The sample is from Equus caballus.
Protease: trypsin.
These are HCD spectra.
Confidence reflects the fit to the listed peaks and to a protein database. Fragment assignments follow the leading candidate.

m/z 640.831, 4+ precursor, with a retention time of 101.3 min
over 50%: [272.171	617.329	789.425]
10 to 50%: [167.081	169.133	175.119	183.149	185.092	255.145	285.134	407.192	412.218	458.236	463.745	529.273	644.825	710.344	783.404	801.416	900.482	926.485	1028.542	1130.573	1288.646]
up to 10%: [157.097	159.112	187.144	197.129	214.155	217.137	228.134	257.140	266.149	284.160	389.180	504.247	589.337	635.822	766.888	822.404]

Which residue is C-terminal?
Arginine, i.e. R.

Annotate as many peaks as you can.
{"internal PS-CO": 157.097, "internal PS-H2O": 167.081, "y1": 175.119, "internal PS": 185.092, "internal VQ": 228.134, "y2-NH3": 255.145, "internal FH-CO": 257.140, "internal PSV-H2O": 266.149, "y2": 272.171, "internal PSV": 284.160, "internal FH": 285.134, "b3-H2O": 389.180, "b3": 407.192, "internal PSVQ": 412.218, "y4": 458.236, "y8 2+": 463.745, "b4": 504.247, "y5": 529.273, "a5": 589.337, "b5": 617.329, "y12-H2O 2+": 635.822, "y12 2+": 644.825, "y13 2+": 710.344, "y14 2+": 766.888, "b7-H2O": 783.404, "y7": 789.425, "b7": 801.416, "y15-NH3 2+": 822.404, "b8": 900.482, "y8": 926.485, "b9": 1028.542, "y10": 1130.573, "y12": 1288.646}

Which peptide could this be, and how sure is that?
KYDPIPSVQLMGTGFHFLAGEPR (prob. 99%)

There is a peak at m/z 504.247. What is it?
The ion observed at m/z 504.247 is b4. It represents the first 4 residues (KYDP), charge 1+.

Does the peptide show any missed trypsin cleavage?
1, located after K1.